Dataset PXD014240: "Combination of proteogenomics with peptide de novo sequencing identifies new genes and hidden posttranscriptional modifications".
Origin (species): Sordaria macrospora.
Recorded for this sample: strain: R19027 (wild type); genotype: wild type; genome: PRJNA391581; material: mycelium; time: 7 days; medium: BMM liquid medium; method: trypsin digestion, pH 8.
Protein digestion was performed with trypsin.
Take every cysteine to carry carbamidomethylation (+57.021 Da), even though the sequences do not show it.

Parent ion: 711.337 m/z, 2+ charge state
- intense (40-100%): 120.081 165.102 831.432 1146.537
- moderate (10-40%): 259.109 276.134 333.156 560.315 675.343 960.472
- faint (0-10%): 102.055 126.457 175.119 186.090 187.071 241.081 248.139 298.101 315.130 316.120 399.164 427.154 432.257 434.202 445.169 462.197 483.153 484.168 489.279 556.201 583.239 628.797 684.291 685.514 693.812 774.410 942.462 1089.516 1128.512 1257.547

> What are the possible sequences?
FQGEEGVDAGGVTR [very high, 99%]

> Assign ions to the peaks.
ion	m/z
imm E	102.055
imm F	120.081
y1+	175.119
internal GE	187.071
a2+	248.139
b2-NH3+	259.109
b2+	276.134
internal QGE	315.130
b3+	333.156
y4+	432.257
a4+	434.202
b4-NH3+	445.169
b4+	462.197
y5+	489.279
y6+	560.315
y13-H2O++	628.797
y7+	675.343
y8+	774.410
y9+	831.432
y10-H2O+	942.462
y10+	960.472
y11+	1089.516
y12+	1146.537